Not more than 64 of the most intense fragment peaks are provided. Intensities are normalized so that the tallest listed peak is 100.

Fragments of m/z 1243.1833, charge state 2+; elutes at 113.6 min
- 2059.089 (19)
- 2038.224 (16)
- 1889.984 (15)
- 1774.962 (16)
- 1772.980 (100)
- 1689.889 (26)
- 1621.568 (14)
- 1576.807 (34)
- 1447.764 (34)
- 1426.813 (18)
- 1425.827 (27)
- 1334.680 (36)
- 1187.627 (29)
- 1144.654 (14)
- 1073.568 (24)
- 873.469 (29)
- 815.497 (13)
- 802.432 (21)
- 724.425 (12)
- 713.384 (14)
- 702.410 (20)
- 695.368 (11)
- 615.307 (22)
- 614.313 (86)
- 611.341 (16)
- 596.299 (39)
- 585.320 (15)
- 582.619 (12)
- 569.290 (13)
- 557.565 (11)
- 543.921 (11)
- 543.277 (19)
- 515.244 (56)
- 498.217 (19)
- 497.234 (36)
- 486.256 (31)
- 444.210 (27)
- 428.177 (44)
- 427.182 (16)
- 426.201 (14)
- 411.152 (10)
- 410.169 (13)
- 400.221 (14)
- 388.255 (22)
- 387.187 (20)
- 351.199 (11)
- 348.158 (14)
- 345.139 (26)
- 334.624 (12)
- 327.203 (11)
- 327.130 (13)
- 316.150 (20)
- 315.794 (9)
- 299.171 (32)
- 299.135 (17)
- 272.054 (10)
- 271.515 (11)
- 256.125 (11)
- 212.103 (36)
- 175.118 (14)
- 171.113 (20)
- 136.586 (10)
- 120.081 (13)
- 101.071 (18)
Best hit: AVQTDVVPYSPAISELIQSVLQK
Confidence in the match: confident
Mods: none
Theoretical neutral mass: 2484.3476 Da
Precursor error: +1.8 ppm
Intensity explained: 45%
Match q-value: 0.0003
Protein match: Syntabulin (SYBU, Q9NX95)
Species: Homo sapiens
Measured neutral mass: 2484.352 Da
Assigned peaks:
101.071 → imm(Q)
171.113 → b2
299.171 → b3
316.150 → internal TDV
327.130 → internal QTD-H2O
345.139 → internal QTD
388.255 → y3
400.221 → b4
444.210 → internal VQTD
497.234 → b5-H2O
498.217 → b5-NH3
515.244 → b5
596.299 → b6-H2O
611.341 → internal PAISEL
614.313 → b6
695.368 → b7-H2O
702.410 → y6
713.384 → b7
815.497 → y7
1144.654 → y10
1425.827 → y13
1772.980 → y16

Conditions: Taxon: Homo sapiens. The sample: strain: VCaP; material: prostate cancer cell line. Proteins were subjected to digestion with trypsin. Setup: Q Exactive Plus, HCD.